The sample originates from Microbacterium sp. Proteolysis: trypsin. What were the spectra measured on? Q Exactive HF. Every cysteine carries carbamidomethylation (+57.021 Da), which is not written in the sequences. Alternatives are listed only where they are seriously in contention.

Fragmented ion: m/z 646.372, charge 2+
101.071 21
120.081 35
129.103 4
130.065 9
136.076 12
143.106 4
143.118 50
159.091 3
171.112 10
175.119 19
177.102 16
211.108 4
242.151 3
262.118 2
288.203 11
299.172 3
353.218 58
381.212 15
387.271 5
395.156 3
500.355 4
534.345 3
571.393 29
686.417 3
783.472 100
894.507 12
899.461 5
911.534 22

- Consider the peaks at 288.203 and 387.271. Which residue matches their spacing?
  The peaks are 99.068 apart, matching valine (V) with residue mass 99.068.

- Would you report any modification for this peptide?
  Yes, the peptide has cyclisation to pyroglutamate on the N-terminus.

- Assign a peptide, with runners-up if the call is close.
  [-17.0265]-QVGIQPDALVLR, probability 99%

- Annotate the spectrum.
  175.12 [y(1)], 288.20 [y(2)], 387.27 [y(3)], 500.36 [y(4)], 571.39 [y(5)], 686.42 [y(6)], 783.47 [y(7)], 911.53 [y(8)], 211.11 [b(2)], 381.21 [b(4)], 894.51 [y(8)-17], 353.22 [a(4)], 143.12 [internal GI-28], 171.11 [internal GI], 242.15 [internal IQ], 299.17 [internal GIQ], 101.07 [imm(Q)]

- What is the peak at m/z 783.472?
  m/z 783.472: y(7), the last 7 residues (PDALVLR), charge 1+.

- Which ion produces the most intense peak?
  For m/z 783.472, the assignment is y(7): the last 7 residues (PDALVLR), charge 1+.

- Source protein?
  CTP synthase (NMQ05_06785, A0ACD4B9K5, Microbacterium maritypicum), residues 213 to 224; number of other genes with the same peptide: 1.